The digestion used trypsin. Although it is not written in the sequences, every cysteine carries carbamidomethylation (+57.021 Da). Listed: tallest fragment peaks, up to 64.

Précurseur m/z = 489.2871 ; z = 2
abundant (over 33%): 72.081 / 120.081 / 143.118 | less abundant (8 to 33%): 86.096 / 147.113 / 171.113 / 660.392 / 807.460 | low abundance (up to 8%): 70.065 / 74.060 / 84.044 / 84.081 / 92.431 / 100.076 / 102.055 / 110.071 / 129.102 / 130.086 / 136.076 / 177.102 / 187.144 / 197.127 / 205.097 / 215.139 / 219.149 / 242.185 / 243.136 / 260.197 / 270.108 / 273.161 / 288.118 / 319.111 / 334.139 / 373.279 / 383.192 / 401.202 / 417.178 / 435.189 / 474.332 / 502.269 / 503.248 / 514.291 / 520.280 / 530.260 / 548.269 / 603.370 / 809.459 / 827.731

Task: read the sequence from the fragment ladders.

The precursor ion (m/z 489.2871, charge 2+) has a neutral mass of 976.560 Da.

Reading from the C-terminal end, the y series starts at water plus a proton (19.018):
y1 147.113: +128.095 = K
y2 260.197: +113.084 = L/I
y3 373.279: +113.082 = L/I
y4 474.332: +101.053 = T
y5 603.370: +129.038 = E
y6 660.392: +57.022 = G
y7 807.460: +147.068 = F
How far from the last y ion to MH+? 170.11 = possibly A + V, or G + L/I

Together the steps give (170.11 Da)FGETLLK, with each open stretch written as its mass. Read L as L or I.

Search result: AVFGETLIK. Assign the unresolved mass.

AV accounts for the 170.11 gap (calc. 170.106).
Its calculated mass is 976.559 Da, and the precursor gives 976.560.

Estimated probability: 0.99
Annotation:
| m/z | ion |
|---|---|
| 147.11 | y1 |
| 260.20 | y2 |
| 373.28 | y3 |
| 474.33 | y4 |
| 603.37 | y5 |
| 660.39 | y6 |
| 807.46 | y7 |
| 171.11 | b2 |
| 129.10 | y1-H2O |
| 130.09 | y1-NH3 |
| 242.19 | y2-H2O |
| 143.12 | a2 |
| 177.10 | internal-FG-CO |
| 187.14 | internal-TL-CO |
| 197.13 | internal-TL-H2O |
| 205.10 | internal-FG |
| 215.14 | internal-TL |
| 270.11 | internal-GET-H2O |
| 288.12 | internal-GET |
| 334.14 | internal-FGE |
| 401.20 | internal-GETL |
| 435.19 | internal-FGET |
| 72.08 | immonium V |
| 74.06 | immonium T |
| 84.04 | immonium E-H2O |
| 84.08 | immonium K-NH3 |
| 86.10 | immonium L/I |
| 102.06 | immonium E |
| 120.08 | immonium F |